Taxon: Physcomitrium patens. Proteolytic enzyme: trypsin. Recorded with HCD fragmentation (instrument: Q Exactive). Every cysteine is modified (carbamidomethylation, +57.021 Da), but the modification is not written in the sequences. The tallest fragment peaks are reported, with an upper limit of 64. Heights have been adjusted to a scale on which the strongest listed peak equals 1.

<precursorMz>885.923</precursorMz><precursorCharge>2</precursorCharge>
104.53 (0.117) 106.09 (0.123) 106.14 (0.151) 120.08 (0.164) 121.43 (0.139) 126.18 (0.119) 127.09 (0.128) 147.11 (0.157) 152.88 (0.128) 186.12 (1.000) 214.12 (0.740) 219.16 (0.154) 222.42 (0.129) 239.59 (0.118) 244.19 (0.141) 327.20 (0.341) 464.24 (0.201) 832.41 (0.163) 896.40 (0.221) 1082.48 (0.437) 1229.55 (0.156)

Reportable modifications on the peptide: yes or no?
Yes, this peptide carries oxidation on M9.

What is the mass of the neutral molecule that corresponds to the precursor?
1769.831 Da; that is (m/z − 1.00728) times 2.

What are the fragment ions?
a2+: 186.12
b2+: 214.12
y9+: 1082.48
b3+: 327.20
y8+: 896.40
y4+: 464.24
immonium F: 120.08
y8-CH4SO+: 832.41
y1+: 147.11
y10+: 1229.55

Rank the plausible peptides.
NVLTNFWGM(ox)DLTTDK (99%)

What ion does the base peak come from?
At m/z 186.12: a2+, corresponding to the first 2 residues (NV), charge 1+, minus CO.

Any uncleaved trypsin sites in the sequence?
No site was missed.

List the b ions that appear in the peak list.
b2 and b3.